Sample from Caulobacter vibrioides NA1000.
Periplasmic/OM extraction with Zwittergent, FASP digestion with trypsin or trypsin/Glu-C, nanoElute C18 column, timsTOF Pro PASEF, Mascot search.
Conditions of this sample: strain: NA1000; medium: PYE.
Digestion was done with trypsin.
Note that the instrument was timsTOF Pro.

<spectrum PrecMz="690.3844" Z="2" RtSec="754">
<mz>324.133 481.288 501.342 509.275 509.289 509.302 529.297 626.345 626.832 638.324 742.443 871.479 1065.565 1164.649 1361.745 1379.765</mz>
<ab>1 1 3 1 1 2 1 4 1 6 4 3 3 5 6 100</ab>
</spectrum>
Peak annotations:
- 742.443: y7
- 871.479: y8
- 1065.565: y9
- 1164.649: y10
- 626.345: y11(2+)
- 509.289: b4
- 638.324: b5
- 529.297: y5-NH3
- 481.288: a4
- 1379.765: prec
Peptide call: KSVH[+57.0215]EPVQTGLK
Confidence: tentative, 40%
Precursor neutral mass: 1378.754 Da